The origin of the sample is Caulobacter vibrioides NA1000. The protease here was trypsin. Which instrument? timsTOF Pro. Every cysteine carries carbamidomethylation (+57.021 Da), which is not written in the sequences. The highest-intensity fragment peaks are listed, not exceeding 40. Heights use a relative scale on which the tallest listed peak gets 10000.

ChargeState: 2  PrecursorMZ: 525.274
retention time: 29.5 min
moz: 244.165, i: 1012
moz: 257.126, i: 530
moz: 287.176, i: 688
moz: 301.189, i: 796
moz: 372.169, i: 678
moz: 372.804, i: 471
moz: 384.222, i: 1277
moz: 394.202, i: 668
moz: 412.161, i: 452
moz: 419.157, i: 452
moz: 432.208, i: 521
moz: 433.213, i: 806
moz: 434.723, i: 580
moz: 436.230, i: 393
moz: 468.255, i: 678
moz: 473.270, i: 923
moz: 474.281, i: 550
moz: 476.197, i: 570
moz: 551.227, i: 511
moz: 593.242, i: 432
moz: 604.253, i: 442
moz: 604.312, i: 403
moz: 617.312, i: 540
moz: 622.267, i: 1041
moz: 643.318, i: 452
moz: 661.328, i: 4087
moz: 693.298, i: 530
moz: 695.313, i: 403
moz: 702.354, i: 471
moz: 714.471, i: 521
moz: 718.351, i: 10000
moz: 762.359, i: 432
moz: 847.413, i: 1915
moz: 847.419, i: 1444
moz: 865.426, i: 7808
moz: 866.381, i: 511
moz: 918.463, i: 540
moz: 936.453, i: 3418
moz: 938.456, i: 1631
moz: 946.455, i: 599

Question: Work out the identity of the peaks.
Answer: 244.165: y2, 473.270: y5, 604.312: y6, 661.328: y7, 718.351: y8, 865.426: y9, 433.213: y9 2+, 936.453: y10, 384.222: y4-H2O, 643.318: y7-H2O, 847.413: y9-H2O

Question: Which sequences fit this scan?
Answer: IAFGGMAGTPK, confident, 99%

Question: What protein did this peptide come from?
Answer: Xanthine dehydrogenase small subunit (CCNA_02702, A0A0H3CB95), residues 400 to 410.

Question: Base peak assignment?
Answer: m/z 718.351 corresponds to y8, i.e. the last 8 residues (GGMAGTPK), charge 1+.